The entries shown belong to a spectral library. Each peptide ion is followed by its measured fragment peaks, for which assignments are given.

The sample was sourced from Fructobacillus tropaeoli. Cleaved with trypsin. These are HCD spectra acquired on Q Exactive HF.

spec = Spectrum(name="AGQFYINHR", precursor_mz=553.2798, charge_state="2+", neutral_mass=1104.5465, peakList=[(54.228, 2), (55.055, 3), (56.050, 5), (61.828, 2), (70.066, 10), (72.081, 76), (74.061, 6), (75.056, 5), (84.045, 28, "imm Q-NH3"), (84.081, 7), (86.097, 26, "imm L/I"), (101.071, 100, "a2"), (102.055, 8), (104.053, 4), (110.071, 11, "imm H"), (112.087, 4, "imm R-NH3"), (113.071, 2), (115.087, 4), (120.081, 12, "imm F"), (124.780, 2), (125.256, 2), (129.066, 34, "b2"), (129.102, 12), (136.076, 25, "imm Y"), (141.066, 3), (143.081, 4), (143.118, 24), (145.097, 4), (146.092, 20), (147.113, 6), (158.092, 4, "y1-NH3"), (169.061, 7), (171.113, 23), (173.092, 7), (175.119, 28, "y1"), (186.087, 22, "int. GQ"), (187.071, 3), (190.267, 2), (197.128, 2), (201.086, 5), (212.240, 43), (229.129, 7, "a3"), (230.129, 3), (231.114, 5), (233.093, 2), (235.076, 3), (237.124, 4), (242.148, 3), (248.139, 5), (257.124, 33, "b3"), (258.105, 4), (283.143, 7, "int. FY-CO"), (288.133, 5), (290.119, 3), (303.745, 10), (311.138, 6, "int. FY"), (312.179, 10, "y2"), (318.178, 2), (333.155, 3, "int. GQF"), (359.171, 8), (375.166, 6), (376.197, 5, "a4"), (401.147, 4), (404.191, 6, "b4"), (409.195, 6, "y3-NH3"), (422.172, 4), (426.219, 34, "y3"), (447.221, 3), (480.252, 3), (530.256, 5), (539.304, 36, "y4"), (631.302, 3), (685.351, 6), (702.367, 35, "y5"), (730.365, 4), (849.431, 8, "y6"), (850.424, 3)])
ID confidence: near certain, 99%